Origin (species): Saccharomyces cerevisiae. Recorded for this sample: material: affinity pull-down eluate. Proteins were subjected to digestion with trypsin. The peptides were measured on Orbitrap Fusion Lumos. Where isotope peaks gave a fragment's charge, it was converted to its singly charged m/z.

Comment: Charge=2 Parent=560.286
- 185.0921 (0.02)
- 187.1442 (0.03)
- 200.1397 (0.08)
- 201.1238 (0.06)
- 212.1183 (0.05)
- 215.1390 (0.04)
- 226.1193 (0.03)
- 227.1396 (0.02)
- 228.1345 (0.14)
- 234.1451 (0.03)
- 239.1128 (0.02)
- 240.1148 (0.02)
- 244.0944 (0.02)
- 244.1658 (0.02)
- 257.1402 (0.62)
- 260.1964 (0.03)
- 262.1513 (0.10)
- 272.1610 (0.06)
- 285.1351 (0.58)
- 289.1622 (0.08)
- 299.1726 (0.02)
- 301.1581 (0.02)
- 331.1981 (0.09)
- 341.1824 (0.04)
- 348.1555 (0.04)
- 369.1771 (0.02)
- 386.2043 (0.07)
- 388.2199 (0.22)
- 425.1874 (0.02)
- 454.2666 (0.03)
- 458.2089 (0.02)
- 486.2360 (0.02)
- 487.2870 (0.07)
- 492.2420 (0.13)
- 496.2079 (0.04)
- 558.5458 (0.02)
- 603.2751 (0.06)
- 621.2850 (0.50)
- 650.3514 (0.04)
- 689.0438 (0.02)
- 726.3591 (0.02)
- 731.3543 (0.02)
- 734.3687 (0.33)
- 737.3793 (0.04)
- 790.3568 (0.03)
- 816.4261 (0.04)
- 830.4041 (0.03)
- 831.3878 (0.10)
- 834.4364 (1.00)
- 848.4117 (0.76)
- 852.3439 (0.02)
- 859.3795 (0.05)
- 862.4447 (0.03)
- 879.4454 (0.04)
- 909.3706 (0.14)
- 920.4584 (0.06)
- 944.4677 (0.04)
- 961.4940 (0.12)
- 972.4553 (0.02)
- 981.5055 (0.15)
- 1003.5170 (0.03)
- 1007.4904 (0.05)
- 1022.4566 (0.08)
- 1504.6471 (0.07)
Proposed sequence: SAINIETESR
Certainty: 99%
Close rivals: none
Matched intensity: 35%
Bonds covered: 6 of 9
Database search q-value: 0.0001
Protein: GID complex subunit 1 (VID30, P53076)
Residues: 248-257
Neutral mass: 1118.557 Da
Order not fixed by the main ion series: S1-A2, T7-E8, S9-R10
Assigned peaks: 848.4117 y7 | 621.2850 y5 | 734.3687 y6 | 492.2420 y4 | 961.4940 y8 | 262.1513 y2 | 831.3878 y7-NH3 | 386.2043 b4 | 272.1610 b3 | 603.2751 y5-H2O | 944.4677 y8-NH3 | 830.4041 y7-H2O | 244.1658 a3 | 299.1726 int AIN | 369.1771 b4-NH3